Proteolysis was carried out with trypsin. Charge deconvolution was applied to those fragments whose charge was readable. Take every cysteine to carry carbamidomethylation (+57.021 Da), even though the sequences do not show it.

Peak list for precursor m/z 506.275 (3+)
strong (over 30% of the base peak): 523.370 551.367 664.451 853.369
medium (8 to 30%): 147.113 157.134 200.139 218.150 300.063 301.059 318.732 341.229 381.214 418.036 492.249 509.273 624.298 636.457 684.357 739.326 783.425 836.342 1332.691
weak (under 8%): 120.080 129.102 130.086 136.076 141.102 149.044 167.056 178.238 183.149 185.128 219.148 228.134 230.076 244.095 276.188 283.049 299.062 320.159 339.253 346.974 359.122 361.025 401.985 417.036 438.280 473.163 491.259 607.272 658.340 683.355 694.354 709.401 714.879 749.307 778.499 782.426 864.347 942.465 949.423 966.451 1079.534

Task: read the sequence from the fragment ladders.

The 3+ precursor at m/z 506.275 corresponds to a neutral mass of 1515.803 Da.

From the C-terminus, the y series, with water plus one proton (19.018) as its origin:
y1 147.113: +128.095 = K
y2 218.150: +71.037 = A
y3 381.214: +163.064 = Y
y4 509.273: +128.059 = Q
y5 624.298: +115.025 = D
y6 739.326: +115.028 = D
y7 853.369: +114.043 = N
y8 966.451: +113.082 = L/I
y9 1079.534: +113.083 = L/I
y11 1332.691: +253.157 = maybe P + R; order not shown
Mass difference, last y ion to MH+: 184.12 = maybe A + L/I; order not shown

Here is the b series, read from the N-terminus and starting from a proton (1.007):
b2 185.128: +184.121 = maybe A + L/I; order not shown
b3 341.229: +156.101 = R
b4 438.280: +97.051 = P
b5 551.367: +113.087 = L/I
b6 664.451: +113.084 = L/I
b7 778.499: +114.048 = N

So far the sequence reads [gap 184.121]RPLLNDDQYAK, with masses in place of the unread parts. I and L are not distinguished.

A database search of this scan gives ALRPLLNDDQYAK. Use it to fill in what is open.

184.121 Da is AL, whose residues add up to 184.121.
Calculated mass 1515.805 Da; observed 1515.803 Da.

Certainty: 99%
Assigned peaks: 129.102 [y_1-H2O], 130.086 [y_1-NH3], 136.076 [imm Y], 147.113 [y_1], 157.134 [a_2], 185.128 [b_2], 200.139 [y_2-H2O], 218.150 [y_2], 228.134 [internal-LN], 230.076 [internal-ND], 244.095 [internal-DQ], 276.188 [b_5^2], 341.229 [b_3], 359.122 [internal-DDQ], 381.214 [y_3], 438.280 [b_4], 473.163 [internal-NDDQ], 491.259 [y_4-H2O], 492.249 [y_4-NH3], 509.273 [y_4], 523.370 [a_5], 551.367 [b_5], 607.272 [y_5-NH3], 624.298 [y_5], 636.457 [a_6], 658.340 [y_11-NH3^2], 664.451 [b_6], 714.879 [y_12-NH3^2], 739.326 [y_6], 778.499 [b_7], 836.342 [y_7-NH3], 853.369 [y_7], 949.423 [y_8-NH3], 966.451 [y_8], 1079.534 [y_9], 1332.691 [y_11]